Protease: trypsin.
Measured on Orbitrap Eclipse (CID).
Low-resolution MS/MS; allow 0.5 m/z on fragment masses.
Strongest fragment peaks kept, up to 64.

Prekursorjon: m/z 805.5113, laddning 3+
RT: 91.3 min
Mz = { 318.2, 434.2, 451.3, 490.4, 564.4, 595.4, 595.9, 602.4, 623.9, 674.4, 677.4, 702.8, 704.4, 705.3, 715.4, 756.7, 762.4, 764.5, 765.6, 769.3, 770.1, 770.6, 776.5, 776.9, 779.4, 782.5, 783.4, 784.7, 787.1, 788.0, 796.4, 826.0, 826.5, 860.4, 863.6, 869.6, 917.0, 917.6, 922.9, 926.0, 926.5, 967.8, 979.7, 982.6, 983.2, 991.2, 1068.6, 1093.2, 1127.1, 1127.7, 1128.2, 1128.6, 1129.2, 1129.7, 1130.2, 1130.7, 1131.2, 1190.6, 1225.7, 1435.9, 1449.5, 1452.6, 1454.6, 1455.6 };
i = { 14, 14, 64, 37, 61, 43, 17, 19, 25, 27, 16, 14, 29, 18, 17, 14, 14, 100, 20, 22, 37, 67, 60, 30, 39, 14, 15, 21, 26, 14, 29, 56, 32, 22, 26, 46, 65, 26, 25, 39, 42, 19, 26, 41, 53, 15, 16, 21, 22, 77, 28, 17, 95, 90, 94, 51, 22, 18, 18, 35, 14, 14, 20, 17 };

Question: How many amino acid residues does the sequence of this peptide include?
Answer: A total of 14 residues.

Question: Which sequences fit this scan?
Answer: [+304.2071]-ELK[+304.2071]PIGTGFVSLIK[+304.2071]
Probability correct: 99%
Alternative assignments: none in contention

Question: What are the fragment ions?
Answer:
* 451.3 = y1
* 564.4 = y2
* 677.4 = y3
* 764.5 = y4
* 863.6 = y5
* 1225.7 = y9
* 1435.9 = y11
* 991.2 = y13 2+
* 434.2 = b1
* 979.7 = b3
* 490.4 = b3 2+
* 595.4 = b5 2+
* 623.9 = b6 2+
* 674.4 = b7 2+
* 702.8 = b8 2+
* 776.5 = b9 2+
* 826.0 = b10 2+
* 869.6 = b11 2+
* 926.5 = b12 2+
* 982.6 = b13 2+
* 765.6 = y4 isotope

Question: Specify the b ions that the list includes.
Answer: b1, b3, b5, b6, b7, b8, b9, b10, b11, b12 and b13.

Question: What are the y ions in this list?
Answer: y1, y2, y3, y4, y5, y9, y11 and y13.

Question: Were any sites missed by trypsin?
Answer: No.

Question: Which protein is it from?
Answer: C4-dicarboxylate-transport transmembrane protein DctA (KY5_5561, A0A291QFU0), residues 45 to 58.